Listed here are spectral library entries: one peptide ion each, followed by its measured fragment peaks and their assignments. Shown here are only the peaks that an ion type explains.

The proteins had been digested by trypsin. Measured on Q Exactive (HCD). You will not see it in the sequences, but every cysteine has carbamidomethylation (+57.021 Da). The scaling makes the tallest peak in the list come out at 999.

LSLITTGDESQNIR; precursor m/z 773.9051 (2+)
```
[1233.605 204] <y11>
[1120.521 999] <y10>
[1019.474 517] <y9>
[918.427 450] <y8>
[861.405 96] <y7>
[746.381 132] <y6>
[617.339 128] <y5>
[314.208 296] <b3>
[296.197 612] <b3-18>
[227.175 265] <int(LI)>
[215.139 171] <int(IT)>
[201.123 185] <b2>
[199.180 241] <int(LI-28)>
[187.144 132] <int(IT-28)>
[175.119 191] <y1>
```
Conf.: 0.99

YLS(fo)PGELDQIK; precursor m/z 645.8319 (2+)
```
[1127.599 62] <y10>
[1014.507 318] <y9>
[996.498 285] <y9-18>
[899.482 385] <y8>
[802.432 158] <y7>
[640.294 64] <int(PGELDQ)>
[616.369 85] <y5>
[503.283 78] <y4>
[498.750 71] <y9-18^2>
[450.245 186] <y8^2>
[392.181 182] <b3>
[388.254 67] <y3>
[300.154 102] <int(GEL)>
[277.154 348] <b2>
[249.159 999] <a2>
[229.117 103] <int(LS(fo))>
[201.123 170] <int(LS(fo)-28)>
[147.113 125] <y1>
[136.076 895] <immonium Y>
[130.086 80] <y1-17>
[129.102 436] <y1-18>
[102.055 70] <immonium E>
[101.071 106] <immonium Q>
```
Conf.: 0.90

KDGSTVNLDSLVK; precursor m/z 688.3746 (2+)
```
[1247.644 196] <y12>
[1229.634 115] <b12>
[1132.612 130] <y11>
[1130.557 178] <b11>
[1017.465 103] <b10>
[788.459 110] <y7>
[679.867 240] <prec-17^2>
[679.372 190] <prec-18^2>
[446.298 134] <y4>
[246.181 159] <y2>
[244.129 106] <b2>
[228.170 115] <y2-18>
[226.118 107] <b2-18>
[147.113 366] <y1>
[130.086 183] <y1-17>
[129.102 999] <y1-18>
```
Conf.: 0.99